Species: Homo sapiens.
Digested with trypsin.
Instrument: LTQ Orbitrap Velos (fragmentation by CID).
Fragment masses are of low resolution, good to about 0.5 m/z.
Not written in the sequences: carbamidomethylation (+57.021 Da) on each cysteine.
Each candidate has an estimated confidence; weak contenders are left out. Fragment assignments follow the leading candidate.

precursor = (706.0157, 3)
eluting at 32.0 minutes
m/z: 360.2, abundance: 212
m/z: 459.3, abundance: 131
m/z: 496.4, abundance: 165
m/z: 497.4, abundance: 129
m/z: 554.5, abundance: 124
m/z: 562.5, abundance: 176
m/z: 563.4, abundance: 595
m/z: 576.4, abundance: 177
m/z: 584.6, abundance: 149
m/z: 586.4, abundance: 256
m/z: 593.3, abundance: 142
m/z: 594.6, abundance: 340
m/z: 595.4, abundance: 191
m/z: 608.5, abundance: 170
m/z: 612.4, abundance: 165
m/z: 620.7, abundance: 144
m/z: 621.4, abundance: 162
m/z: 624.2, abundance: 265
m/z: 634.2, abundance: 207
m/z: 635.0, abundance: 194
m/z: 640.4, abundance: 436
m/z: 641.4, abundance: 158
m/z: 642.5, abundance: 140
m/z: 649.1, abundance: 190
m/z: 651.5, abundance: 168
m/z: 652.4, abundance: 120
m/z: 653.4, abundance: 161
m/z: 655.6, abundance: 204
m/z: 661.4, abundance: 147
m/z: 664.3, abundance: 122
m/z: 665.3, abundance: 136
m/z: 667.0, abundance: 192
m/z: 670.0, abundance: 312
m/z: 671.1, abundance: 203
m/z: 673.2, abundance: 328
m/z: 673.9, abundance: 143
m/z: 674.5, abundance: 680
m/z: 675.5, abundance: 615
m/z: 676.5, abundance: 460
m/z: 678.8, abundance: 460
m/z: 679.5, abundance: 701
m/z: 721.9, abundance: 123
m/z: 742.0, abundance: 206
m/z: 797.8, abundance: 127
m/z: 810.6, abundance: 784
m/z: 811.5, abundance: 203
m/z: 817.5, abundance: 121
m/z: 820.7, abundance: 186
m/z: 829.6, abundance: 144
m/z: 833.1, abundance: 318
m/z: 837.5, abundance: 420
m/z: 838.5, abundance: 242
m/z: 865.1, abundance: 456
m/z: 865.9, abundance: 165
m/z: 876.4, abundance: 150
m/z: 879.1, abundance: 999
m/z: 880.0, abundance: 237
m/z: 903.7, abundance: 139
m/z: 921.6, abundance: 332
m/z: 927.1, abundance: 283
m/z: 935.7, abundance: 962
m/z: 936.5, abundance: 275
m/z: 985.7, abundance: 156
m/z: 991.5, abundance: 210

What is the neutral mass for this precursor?
From (m/z − 1.00728) × 3 we get 2115.025 Da.

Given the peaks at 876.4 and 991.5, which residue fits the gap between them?
The observed gap, 115.1, agrees with the residue mass of aspartate (D), 115.0.

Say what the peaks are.
y4: 459.3
y6: 674.5
y7: 837.5
y9++: 563.4
y12++: 742.0
y13++: 810.6
y14++: 879.1
y15++: 935.7
b3: 360.2
b5: 634.2
b7: 876.4
b8: 991.5
b8++: 496.4
b9++: 576.4
b10++: 640.4
b11++: 721.9
b13++: 829.6
b14++: 865.1
b15++: 921.6
y7 isotope: 838.5

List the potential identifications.
M[+15.9949]VIHHLEDCQYSQALKK
Assignment confidence: high

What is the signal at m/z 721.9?
m/z 721.9 is due to b11++, that is, the first 11 residues (MVIHHLEDCQY), charge 2+.